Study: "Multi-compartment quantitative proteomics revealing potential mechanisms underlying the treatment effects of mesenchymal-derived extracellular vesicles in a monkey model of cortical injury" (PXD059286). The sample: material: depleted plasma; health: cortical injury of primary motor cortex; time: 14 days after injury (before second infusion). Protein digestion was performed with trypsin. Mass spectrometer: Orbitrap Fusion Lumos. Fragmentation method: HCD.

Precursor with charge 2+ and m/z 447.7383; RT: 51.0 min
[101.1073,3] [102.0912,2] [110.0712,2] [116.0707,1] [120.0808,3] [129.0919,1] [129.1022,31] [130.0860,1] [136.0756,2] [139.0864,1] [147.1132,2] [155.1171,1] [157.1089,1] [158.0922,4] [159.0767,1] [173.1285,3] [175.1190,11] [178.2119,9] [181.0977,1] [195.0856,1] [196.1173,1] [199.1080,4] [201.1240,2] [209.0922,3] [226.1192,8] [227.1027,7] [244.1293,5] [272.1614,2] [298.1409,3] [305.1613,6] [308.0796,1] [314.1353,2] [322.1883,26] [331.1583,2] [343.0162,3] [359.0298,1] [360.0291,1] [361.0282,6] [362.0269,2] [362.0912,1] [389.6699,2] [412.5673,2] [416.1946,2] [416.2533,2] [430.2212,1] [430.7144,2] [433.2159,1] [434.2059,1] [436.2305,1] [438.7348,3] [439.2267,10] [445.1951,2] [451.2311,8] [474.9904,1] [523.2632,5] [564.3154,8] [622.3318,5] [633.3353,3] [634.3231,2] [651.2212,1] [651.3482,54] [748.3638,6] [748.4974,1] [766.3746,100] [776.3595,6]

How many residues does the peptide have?
It contains 7 residues.

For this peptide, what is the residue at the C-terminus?
The residue is arginine (R).

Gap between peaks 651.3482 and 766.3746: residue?
Peak-to-peak difference 115.0264; matches aspartate (D), residue mass 115.0269.

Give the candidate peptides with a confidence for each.
  KDSLEFR - 99%

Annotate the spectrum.
- 766.3746: y6
- 651.3482: y5
- 322.1883: y2
- 175.1190: y1
- 439.2267: precursor-NH3 2+
- 451.2311: y3
- 564.3154: y4
- 226.1192: b2-H2O
- 227.1027: b2-NH3
- 748.3638: y6-H2O
- 305.1613: y2-NH3
- 244.1293: b2
- 158.0922: y1-NH3
- 120.0808: imm F
- 173.1285: internal-SL-CO
- 438.7348: precursor-H2O 2+
- 101.1073: a1
- 633.3353: y5-H2O
- 314.1353: b3-NH3
- 445.1951: internal-DSLE
- 201.1240: internal-SL
- 331.1583: b3
- 634.3231: y5-NH3
- 434.2059: y3-NH3
- 433.2159: y3-H2O
- 157.1089: y1-H2O

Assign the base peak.
The identity of the m/z 766.3746 peak is y6: the last 6 residues (DSLEFR), charge 1+.

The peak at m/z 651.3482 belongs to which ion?
The peak at m/z 651.3482 comes from y5, that is, the last 5 residues (SLEFR), charge 1+.

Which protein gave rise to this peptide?
Serpin domain-containing protein (EGK_18506, A0A5K1UMZ5), residues 325 to 331; number of other genes with the same peptide: 1.

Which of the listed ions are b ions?
b2 and b3.